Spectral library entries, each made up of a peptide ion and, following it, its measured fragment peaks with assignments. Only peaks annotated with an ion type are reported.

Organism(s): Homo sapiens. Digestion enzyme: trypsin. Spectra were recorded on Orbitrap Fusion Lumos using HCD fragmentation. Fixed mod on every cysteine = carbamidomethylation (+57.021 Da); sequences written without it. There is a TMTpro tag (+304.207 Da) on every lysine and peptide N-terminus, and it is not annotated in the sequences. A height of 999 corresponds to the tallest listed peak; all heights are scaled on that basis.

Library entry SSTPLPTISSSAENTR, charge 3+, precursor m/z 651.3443
#1 171.1125;152 = int. TP-CO
#2 175.1186;90 = y1
#3 181.0968;212 = int. TP-H2O
#4 199.1073;167 = int. TP
#5 305.2140;73 = cleaved tag
#6 390.2089;102 = y3
#7 392.2464;76 = b1
#8 479.2783;122 = b2
#9 486.2560;92 = int. PTISS
#10 519.2521;70 = y4
#11 552.3309;104 = a3
#12 562.3154;469 = b3-H2O
#13 580.3260;932 = b3
#14 590.2883;132 = y5
#15 677.3202;204 = y6
#16 762.4674;307 = a5
#17 764.3517;390 = y7
#18 790.4619;866 = b5
#19 833.3734;76 = y8-H2O
#20 851.3835;999 = y8
#21 964.4669;418 = y9
#22 970.5510;103 = b7-H2O
#23 1065.5144;298 = y10
#24 1144.5565;224 = y11-H2O
#25 1162.5669;641 = y11
Assignment confidence: 0.99